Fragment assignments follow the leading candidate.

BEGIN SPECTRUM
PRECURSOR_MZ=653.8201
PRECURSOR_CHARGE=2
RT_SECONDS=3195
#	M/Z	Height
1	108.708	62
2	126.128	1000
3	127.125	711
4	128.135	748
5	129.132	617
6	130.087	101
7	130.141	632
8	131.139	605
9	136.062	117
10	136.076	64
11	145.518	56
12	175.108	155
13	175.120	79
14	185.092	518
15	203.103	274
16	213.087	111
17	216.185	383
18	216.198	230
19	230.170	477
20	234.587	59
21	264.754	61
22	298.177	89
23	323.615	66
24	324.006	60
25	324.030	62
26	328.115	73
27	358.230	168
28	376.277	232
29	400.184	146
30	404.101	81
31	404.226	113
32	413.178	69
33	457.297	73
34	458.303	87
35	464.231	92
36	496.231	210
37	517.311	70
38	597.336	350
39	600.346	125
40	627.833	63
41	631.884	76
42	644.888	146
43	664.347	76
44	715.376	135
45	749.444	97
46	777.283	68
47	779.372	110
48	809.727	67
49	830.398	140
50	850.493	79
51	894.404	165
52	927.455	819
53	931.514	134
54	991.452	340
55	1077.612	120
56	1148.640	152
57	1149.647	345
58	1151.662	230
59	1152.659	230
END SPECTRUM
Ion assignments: y1 175.12, y3 404.23, y4 517.31, y5 664.35, y6 779.37, y7 894.40, y8 991.45, y8²⁺ 496.23, b2 203.10, y5-CH4SO 600.35, y6-CH4SO 715.38, y7-CH4SO 830.40, y8-CH4SO 927.46, y8-CH4SO²⁺ 464.23, b2-H2O 185.09, b3-H2O 298.18, a2 175.11
Rank 1: TTLPDDM(ox)ITQR, 0.99
PTMs: oxidation on M7
Elemental formula: C53H91N15O21S
Calculated monoisotopic mass: 1305.6235 Da
Precursor mass error: +1.7 ppm
Intensity explained: 27%
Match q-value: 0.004
Protein match: DnaJ homolog subfamily C member 1 (DNAJC1, Q96KC8)
Location: 404-414
Neutral mass: 1305.626 Da

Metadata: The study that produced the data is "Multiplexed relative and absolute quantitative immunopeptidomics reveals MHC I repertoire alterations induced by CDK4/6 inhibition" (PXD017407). The sample analysed here came from Homo sapiens. MHC class I peptides immunoprecipitated with heavy-labelled hipMHC standards added, size-exclusion filtered, TMT 6-plex labelled, SP3 cleanup; C18 trap and analytical capillary column, Q Exactive HF-X. Experimental condition: strain: SK-MEL-28; material: cultured cells; extract: MHC class I immunoprecipitated peptides. No protease was used to prepare these peptides. Frag. method: HCD.